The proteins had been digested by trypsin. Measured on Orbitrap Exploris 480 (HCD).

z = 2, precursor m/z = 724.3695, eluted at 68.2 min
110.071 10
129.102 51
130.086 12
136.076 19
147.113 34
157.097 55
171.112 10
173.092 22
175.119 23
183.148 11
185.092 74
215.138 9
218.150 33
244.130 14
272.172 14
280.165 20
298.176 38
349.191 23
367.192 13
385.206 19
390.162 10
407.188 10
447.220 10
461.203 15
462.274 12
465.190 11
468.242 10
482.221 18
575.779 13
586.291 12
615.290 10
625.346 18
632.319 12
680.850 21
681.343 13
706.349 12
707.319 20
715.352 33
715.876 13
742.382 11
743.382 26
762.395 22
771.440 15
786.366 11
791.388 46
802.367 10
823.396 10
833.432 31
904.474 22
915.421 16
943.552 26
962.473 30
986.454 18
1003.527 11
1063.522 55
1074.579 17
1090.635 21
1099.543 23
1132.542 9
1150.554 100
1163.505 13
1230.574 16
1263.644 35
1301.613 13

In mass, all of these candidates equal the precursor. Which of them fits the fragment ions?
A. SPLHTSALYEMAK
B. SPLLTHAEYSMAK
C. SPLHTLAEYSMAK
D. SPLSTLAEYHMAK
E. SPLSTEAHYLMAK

Choice E (SPLSTEAHYLMAK). Number of matched b and y ions: 13 for A, 13 for B, 13 for C, 16 for D and 22 for E.

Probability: 99%
Peak identities: [(147.113, "y1"), (218.150, "y2"), (349.191, "y3"), (462.274, "y4"), (762.395, "y6"), (833.432, "y7"), (962.473, "y8"), (1063.522, "y9"), (1150.554, "y10"), (575.779, "y10 2+"), (1263.644, "y11"), (632.319, "y11 2+"), (680.850, "y12 2+"), (185.092, "b2"), (298.176, "b3"), (385.206, "b4"), (615.290, "b6"), (823.396, "b8"), (986.454, "b9"), (1099.543, "b10"), (1230.574, "b11"), (1301.613, "b12"), (129.102, "y1-H2O"), (130.086, "y1-NH3"), (1132.542, "y10-H2O"), (280.165, "b3-H2O"), (367.192, "b4-H2O"), (468.242, "b5-H2O"), (157.097, "a2"), (715.352, "p-H2O 2+"), (110.071, "H immonium"), (136.076, "Y immonium")]